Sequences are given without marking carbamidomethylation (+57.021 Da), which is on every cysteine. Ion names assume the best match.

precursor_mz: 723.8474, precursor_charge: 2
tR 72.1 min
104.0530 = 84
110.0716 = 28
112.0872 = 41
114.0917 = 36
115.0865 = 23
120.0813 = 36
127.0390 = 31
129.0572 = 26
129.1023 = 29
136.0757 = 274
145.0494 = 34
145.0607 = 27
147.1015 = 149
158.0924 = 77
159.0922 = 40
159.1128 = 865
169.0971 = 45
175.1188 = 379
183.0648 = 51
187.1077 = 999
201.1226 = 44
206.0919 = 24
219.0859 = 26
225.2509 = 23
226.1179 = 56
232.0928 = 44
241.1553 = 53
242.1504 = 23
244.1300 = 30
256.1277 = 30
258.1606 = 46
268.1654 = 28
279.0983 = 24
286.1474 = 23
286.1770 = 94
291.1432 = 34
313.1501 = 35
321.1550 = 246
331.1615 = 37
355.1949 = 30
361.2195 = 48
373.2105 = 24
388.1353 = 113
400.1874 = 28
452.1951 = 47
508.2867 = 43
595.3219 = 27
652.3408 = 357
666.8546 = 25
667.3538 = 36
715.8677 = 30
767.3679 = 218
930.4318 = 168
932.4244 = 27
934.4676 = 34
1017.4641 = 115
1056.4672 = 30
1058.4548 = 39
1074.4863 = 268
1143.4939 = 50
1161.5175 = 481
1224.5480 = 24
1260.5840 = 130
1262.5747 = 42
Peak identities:
175.1188	y1 +R
361.2195	y3 +SV
508.2867	y4 +F
595.3219	y5 +S
652.3408	y6 +G
767.3679	y7 +D
930.4318	y8 +Y
1017.4641	y9 +S
1074.4863	y10 +G
1161.5175	y11 +S
1260.5840	y12 +V
187.1077	b2 +SV
286.1770	b3 +V
373.2105	b4 +S
158.0924	y1-17
1056.4672	y10-18
169.0971	b2-18
268.1654	b3-18
355.1949	b4-18
159.1128	a2
145.0607	int. SG
226.1179	int. VSG-18
232.0928	int. SGS
244.1300	int. VSG
279.0983	int. YD
331.1615	int. VSGS
112.0872	imm. R-17
120.0813	imm. F
136.0757	imm. Y
Interpretation: SVVSGSYDGSFSVR
How sure: 99%
Theoretical neutral mass: 1445.6787 Da | Precursor mass error: +1.1 ppm | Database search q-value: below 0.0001 | Source protein: Uncharacterized protein (CHLRE_08g364000v5, A0A2K3DGQ3) | Protein's organism: Chlamydomonas reinhardtii | Observed mass: 1445.680 Da | Order not shown by the fragments: S1-V2, S12-V13

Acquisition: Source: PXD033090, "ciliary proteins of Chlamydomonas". The material is from Chlamydomonas reinhardtii. Conditions of this sample: strain: 21gr (CC-1690, mt+); genotype: wild type; material: cilia. enzyme=trypsin. Fragment spectra were generated by HCD and measured on Q Exactive HF.